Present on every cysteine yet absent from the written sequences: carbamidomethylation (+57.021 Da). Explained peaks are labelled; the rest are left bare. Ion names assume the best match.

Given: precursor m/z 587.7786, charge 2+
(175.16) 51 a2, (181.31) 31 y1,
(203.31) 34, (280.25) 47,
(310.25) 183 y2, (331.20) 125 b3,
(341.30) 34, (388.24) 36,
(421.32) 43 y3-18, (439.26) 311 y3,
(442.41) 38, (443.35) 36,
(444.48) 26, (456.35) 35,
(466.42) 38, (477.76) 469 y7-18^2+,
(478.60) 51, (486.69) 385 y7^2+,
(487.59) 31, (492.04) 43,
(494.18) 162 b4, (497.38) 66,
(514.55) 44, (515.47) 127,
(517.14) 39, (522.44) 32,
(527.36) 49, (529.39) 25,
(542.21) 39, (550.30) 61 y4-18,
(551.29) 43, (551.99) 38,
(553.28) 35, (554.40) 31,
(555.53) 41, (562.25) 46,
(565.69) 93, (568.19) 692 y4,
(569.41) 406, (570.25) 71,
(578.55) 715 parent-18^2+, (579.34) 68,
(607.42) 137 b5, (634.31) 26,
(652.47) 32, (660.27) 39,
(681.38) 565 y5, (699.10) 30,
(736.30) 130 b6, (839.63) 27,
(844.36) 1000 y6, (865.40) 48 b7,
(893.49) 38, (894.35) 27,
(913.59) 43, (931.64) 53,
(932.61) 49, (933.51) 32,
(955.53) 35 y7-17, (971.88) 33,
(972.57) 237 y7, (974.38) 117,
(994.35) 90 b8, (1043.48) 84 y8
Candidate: MAQYLEEER(+6)
Chance of being right: 99%
Modifications: a heavy SILAC label on R9
Molecular formula: C43[13C]6H77N13O18S
Precursor error: -0.4 ppm
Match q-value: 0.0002
From protein: Coiled-coil domain-containing protein 6 (Ccdc6, D3YZP9)
Measured neutral mass: 1173.543 Da

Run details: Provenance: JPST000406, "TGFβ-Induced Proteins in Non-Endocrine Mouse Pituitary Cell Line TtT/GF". Source organism: Mus musculus. Conditions of this sample: strain: TtT/GF; material: cultured cells; silac mix: vehicle (light) and TGFβ (heavy); fraction: fraction 3. Proteins were digested with trypsin. Measured on LTQ Orbitrap. The fragment scans are low resolution (about ±0.5 m/z).